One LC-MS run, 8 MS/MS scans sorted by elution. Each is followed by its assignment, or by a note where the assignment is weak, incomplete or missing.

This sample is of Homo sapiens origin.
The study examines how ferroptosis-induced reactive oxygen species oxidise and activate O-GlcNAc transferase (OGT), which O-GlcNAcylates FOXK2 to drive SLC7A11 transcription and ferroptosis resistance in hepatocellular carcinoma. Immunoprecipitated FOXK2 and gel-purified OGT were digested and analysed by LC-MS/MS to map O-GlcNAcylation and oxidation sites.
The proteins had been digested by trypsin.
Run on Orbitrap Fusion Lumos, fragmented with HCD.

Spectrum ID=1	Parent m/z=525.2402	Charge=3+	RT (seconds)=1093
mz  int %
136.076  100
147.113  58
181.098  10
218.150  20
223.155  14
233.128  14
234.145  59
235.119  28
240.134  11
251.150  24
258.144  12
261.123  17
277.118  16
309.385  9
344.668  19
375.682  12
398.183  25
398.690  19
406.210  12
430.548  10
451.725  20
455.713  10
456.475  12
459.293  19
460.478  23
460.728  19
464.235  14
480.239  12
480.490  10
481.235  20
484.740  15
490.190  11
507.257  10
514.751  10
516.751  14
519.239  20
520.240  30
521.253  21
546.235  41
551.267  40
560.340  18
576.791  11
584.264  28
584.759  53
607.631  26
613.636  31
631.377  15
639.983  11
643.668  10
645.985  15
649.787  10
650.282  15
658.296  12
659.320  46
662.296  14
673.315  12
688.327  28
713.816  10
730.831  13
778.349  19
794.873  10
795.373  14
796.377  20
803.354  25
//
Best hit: RMEELHNQ[Deamidated]EMQK (confidence 70%); alternatively RMEELHN[Deamidated]QEMQK (confidence 20%); alternatively RMEELHNQEMQ[Deamidated]K (confidence 10%)
The doubt is over which residue is modified.
Annotation for the leading candidate: y1 = 147.113 | y2-NH3 = 258.144 | b6^2 = 398.690 | y3 = 406.210 | b7^2 = 455.713 | y8^2 = 514.751 | precursor-H2O^3 = 519.239 | b8^2 = 520.240 | b4 = 546.235 | b9^2 = 584.759 | b10^2 = 650.282 | b5 = 659.320 | y6 = 778.349 | b6 = 796.377

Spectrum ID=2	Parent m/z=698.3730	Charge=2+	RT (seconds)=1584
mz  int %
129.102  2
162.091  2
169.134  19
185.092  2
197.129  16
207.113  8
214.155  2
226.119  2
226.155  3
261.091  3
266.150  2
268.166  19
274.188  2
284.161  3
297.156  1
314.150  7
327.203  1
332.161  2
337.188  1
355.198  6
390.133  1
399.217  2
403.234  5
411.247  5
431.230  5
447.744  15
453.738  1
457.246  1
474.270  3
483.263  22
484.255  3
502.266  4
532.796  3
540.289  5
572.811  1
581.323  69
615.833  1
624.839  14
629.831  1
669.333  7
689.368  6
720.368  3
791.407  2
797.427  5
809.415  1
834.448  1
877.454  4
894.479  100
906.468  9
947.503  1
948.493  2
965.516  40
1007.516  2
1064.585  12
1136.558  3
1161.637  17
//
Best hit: FSPVAPKEEHVR (confidence 99%)
Mods: none
Share of listed intensity explained: 93%
Backbone bonds with an ion: 10 of 11
Stretches of unproven order: V11-R12
Annotation: int PV-CO = 169.134 | int SP = 185.092 | int PV = 197.129 | a2 = 207.113 | int PK = 226.155 | int SPV-H2O = 266.150 | int PVA = 268.166 | y2 = 274.188 | int SPV = 284.161 | b3-H2O = 314.150 | b3 = 332.161 | int PKE-H2O = 337.188 | int PKE = 355.198 | y6^2 = 399.217 | a4 = 403.234 | y3 = 411.247 | b4 = 431.230 | y7^2 = 447.744 | a5 = 474.270 | y8^2 = 483.263 | b5-H2O = 484.255 | b5 = 502.266 | y9^2 = 532.796 | y4 = 540.289 | y10-NH3^2 = 572.811 | y10^2 = 581.323 | y11-H2O^2 = 615.833 | y11^2 = 624.839 | y5 = 669.333 | precursor-H2O^2 = 689.368 | int PKEEHV = 720.368 | y6 = 797.427 | y7-NH3 = 877.454 | y7 = 894.479 | y8-H2O = 947.503 | y8-NH3 = 948.493 | y8 = 965.516 | y9 = 1064.585 | y10 = 1161.637

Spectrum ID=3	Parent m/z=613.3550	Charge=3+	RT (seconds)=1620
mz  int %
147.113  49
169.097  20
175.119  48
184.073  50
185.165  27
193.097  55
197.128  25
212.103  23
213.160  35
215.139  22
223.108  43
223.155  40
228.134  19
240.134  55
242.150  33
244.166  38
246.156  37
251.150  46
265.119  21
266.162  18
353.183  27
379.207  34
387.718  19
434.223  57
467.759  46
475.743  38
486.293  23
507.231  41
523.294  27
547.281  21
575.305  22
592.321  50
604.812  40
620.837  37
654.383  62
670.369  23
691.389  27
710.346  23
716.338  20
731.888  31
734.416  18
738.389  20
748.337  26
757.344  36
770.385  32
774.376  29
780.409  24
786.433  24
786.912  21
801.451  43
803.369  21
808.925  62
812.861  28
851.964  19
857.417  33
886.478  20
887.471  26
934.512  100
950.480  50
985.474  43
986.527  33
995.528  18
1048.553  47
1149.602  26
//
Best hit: GTVIKVPLKVEQANN[Deamidated]AR (confidence 65%)
Annotation: y1 = 175.119 | b3-H2O = 240.134 | y2 = 246.156 | y5-NH3^2 = 265.119 | y11^2 = 620.837 | y12^2 = 670.369 | y13^2 = 734.416 | y7 = 803.369

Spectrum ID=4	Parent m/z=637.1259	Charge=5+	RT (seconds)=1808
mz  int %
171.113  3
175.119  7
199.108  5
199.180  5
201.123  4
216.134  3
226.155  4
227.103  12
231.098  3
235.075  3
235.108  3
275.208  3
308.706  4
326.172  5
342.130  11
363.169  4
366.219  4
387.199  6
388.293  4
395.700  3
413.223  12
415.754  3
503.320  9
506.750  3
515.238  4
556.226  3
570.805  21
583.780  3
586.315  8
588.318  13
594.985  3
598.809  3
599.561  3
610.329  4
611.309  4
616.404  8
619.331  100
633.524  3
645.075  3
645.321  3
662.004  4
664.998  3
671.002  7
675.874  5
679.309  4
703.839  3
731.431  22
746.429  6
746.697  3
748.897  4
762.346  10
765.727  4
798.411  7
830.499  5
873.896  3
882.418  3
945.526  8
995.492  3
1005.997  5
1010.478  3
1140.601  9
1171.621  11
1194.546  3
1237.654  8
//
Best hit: M[Oxidation]SKPKW[Oxidation]PPEDEISKPEVPEDVDLDLKK (confidence 70%)
Annotation: b2 = 235.075 | y2 = 275.208 | y5^2 = 308.706 | int PEV = 326.172 | int PED = 342.130 | b3 = 363.169 | y6^2 = 366.219 | y3 = 388.293 | b6^2 = 395.700 | y7^2 = 415.754 | y4 = 503.320 | int PEDVD = 556.226 | y10^2 = 586.315 | b5 = 588.318 | y5 = 616.404 | precursor-H2O^5 = 633.524 | b17^3 = 671.002 | b11^2 = 679.309 | y6 = 731.431 | y13^2 = 748.897 | y20^3 = 765.727 | y7 = 830.499 | y8 = 945.526 | b17^2 = 1005.997 | y10 = 1171.621

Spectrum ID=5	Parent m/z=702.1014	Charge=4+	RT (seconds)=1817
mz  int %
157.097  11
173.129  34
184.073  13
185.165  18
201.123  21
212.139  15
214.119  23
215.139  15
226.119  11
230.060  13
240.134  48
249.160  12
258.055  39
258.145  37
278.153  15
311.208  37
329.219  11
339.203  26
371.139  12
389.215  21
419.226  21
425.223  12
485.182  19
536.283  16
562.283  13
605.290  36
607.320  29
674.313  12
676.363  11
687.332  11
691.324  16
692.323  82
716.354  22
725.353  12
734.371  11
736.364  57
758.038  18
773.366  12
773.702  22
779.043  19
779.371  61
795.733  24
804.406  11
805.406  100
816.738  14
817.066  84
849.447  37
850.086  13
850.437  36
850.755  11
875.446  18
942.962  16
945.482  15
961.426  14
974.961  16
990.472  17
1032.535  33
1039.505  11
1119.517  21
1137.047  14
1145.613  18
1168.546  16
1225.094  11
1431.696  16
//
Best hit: VGTVIGSN[Deamidated]KLEQM[Oxidation]PSKEDAIEHFMK (confidence 80%); alternatively VGTVIGSNKLEQ[Deamidated]M[Oxidation]PSKEDAIEHFMK (confidence 10%)
The doubt is over which residue is modified.
Annotation for the leading candidate: b2 = 157.097 | b3-H2O = 240.134 | b3 = 258.145 | y2 = 278.153 | b4-H2O = 339.203 | y3 = 425.223 | y4 = 562.283 | y5 = 691.324 | y12^2 = 716.354 | y20^3 = 779.371 | y6 = 804.406 | y21^3 = 817.066 | y22^3 = 850.086 | y7 = 875.446 | y16-CH4SO^2 = 942.962 | y16^2 = 974.961 | y8 = 990.472 | y9 = 1119.517 | y20^2 = 1168.546 | y21^2 = 1225.094 | y12 = 1431.696

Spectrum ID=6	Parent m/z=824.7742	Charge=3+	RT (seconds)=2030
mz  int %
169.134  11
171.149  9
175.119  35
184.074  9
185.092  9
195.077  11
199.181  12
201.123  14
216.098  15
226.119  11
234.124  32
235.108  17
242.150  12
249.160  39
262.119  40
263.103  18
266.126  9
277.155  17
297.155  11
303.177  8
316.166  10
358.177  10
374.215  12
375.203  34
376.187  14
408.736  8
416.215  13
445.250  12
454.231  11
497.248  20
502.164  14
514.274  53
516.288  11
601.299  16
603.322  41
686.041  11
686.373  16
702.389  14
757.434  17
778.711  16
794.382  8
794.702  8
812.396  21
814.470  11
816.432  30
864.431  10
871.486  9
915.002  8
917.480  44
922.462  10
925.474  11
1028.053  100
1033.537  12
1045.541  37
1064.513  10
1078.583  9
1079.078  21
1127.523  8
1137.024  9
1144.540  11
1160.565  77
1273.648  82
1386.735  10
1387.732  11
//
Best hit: VSQTPESLDFLKVPDQGAAGVRR with an M+2 precursor (confidence 90%)
Mods: none
Share of listed intensity explained: 19%
Backbone bonds with an ion: 7 of 22
Stretches of unproven order: V1-Q3, P5-E6, L8-D9, F10-D15, Q16-R22
Annotation: y1 = 175.119 | b3-H2O = 297.155 | b4 = 416.215 | y14^2 = 757.434 | y8 = 814.470 | y16^2 = 871.486 | y17^2 = 915.002 | y19^2 = 1028.053 | y20^2 = 1078.583 | y20^2 iso1 = 1079.078

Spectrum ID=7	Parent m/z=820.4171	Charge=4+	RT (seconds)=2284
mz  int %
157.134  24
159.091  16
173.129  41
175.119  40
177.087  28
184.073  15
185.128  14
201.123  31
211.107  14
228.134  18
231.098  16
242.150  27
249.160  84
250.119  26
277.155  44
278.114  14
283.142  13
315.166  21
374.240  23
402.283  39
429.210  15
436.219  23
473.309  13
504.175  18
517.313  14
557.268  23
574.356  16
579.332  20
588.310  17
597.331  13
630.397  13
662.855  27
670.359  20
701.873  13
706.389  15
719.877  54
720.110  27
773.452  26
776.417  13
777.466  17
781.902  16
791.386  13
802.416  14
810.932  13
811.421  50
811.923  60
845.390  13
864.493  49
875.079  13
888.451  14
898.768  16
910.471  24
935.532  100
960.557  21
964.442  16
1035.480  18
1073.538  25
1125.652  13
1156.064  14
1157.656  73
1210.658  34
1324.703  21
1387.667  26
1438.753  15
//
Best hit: NYTQEASLGALQNLTAGSGPM[Oxidation]PTSVAQTVVQK with an M+1 precursor (confidence 90%)
Mods: oxidation on M21
Share of listed intensity explained: 15%
Backbone bonds with an ion: 8 of 31
Stretches of unproven order: N1-Y2, T3-G9, L11-M21, P22-V25, A26-Q27, V30-K32
Annotation: a2 = 250.119 | b2 = 278.114 | y3 = 374.240 | y4 = 473.309 | y5 = 574.356 | y11^2 = 579.332 | y7 = 773.452 | b9 = 964.442 | b10 = 1035.480 | y11 = 1157.656

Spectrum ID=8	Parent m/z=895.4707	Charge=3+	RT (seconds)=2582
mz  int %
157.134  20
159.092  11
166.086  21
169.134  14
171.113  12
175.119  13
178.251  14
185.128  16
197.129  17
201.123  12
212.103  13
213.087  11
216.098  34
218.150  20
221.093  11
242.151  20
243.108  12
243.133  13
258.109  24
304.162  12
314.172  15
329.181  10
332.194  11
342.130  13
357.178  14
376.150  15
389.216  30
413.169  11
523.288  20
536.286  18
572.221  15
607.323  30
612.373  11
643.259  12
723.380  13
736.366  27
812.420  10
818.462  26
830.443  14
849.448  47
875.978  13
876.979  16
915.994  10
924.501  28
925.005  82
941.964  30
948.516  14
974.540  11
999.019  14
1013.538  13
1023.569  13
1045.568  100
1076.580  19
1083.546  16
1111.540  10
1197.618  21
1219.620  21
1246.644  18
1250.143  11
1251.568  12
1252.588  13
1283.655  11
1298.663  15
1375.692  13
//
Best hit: GAEVNQVKEQLLQ[Deamidated]SNPVLEAFGNAK (confidence 60%); alternatively GAEVNQVKEQLLQSNPVLEAFGNAK with an M+1 precursor (confidence 10%); alternatively GAEVN[Deamidated]QVKEQLLQSNPVLEAFGNAK (confidence 10%)
Annotation for the leading candidate: y2-NH3 = 201.123 | y2 = 218.150 | int GNA = 243.108 | b3 = 258.109 | y6^2 = 304.162 | int LEA = 314.172 | a4 = 329.181 | y3 = 332.194 | b4 = 357.178 | y4 = 389.216 | y10^2 = 523.288 | y5 = 536.286 | y6 = 607.323 | y7 = 736.366 | y8 = 849.448 | y9 = 948.516 | y10 = 1045.568 | b10 = 1083.546 | y12 = 1246.644 | y13 = 1375.692